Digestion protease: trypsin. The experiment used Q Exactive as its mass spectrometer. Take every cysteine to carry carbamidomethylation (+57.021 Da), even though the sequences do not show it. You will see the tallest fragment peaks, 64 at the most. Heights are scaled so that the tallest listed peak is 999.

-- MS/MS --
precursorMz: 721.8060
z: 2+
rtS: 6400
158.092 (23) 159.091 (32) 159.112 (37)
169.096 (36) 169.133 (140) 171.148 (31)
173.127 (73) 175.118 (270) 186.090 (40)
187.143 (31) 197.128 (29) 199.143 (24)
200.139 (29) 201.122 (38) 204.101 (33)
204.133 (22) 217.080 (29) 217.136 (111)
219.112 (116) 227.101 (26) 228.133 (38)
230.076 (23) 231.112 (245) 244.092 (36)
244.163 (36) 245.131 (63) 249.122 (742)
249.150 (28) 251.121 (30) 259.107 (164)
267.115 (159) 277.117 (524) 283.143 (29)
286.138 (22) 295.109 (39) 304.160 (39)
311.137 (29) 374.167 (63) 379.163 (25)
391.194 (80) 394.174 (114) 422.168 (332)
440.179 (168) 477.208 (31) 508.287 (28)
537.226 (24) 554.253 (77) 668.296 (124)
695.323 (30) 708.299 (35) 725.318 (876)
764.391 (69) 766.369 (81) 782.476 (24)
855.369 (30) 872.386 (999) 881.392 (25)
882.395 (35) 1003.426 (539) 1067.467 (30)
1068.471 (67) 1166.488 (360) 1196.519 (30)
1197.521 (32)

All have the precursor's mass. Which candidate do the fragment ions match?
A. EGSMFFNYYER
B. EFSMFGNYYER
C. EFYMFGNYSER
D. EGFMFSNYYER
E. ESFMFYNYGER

Select C (EFYMFGNYSER). The b and y ion matches total 2 for A, 4 for B, 11 for C, 2 for D and 3 for E.

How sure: very strong, 99%
What each peak is: 158.092 y1-NH3, 175.118 y1, 217.080 SE internal, 249.122 a2, 259.107 b2-H2O, 267.115 YM-CO internal, 277.117 b2, 283.143 FY-CO internal, 295.109 YM internal, 304.160 y2, 311.137 FY internal, 374.167 y3-NH3, 391.194 y3, 422.168 b3-H2O, 440.179 b3, 537.226 y4-NH3, 554.253 y4, 668.296 y5, 725.318 y6, 872.386 y7, 1003.426 y8, 1166.488 y9